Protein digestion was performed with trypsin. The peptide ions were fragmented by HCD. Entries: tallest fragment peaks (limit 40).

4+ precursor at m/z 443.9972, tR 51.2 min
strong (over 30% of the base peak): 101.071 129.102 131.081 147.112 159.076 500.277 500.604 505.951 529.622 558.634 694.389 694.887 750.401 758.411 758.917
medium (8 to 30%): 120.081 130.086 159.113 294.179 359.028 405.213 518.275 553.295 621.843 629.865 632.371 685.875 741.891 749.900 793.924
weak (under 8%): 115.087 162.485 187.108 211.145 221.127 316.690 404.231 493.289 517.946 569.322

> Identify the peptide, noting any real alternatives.
1. VSAQEVRKENPLQFK: secure

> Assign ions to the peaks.
101.071: Q immonium, 120.081: F immonium, 129.102: y1-H2O, 130.086: y1-NH3, 131.081: internal SA-CO, 147.112: y1, 159.076: internal SA, 159.113: a2, 187.108: b2, 211.145: internal PL, 294.179: y2, 316.690: y5²⁺, 405.213: y3-NH3, 505.951: y12³⁺, 529.622: y13³⁺, 558.634: y14³⁺, 629.865: y10²⁺, 632.371: y5, 685.875: y11-NH3²⁺, 694.389: y11²⁺, 694.887: y11²⁺ isotope, 749.900: y12-NH3²⁺, 750.401: y12-NH3²⁺ isotope, 758.411: y12²⁺, 758.917: y12²⁺ isotope, 793.924: y13²⁺

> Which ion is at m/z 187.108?
m/z 187.108 is assigned as b2, that is, the first 2 residues (VS), charge 1+.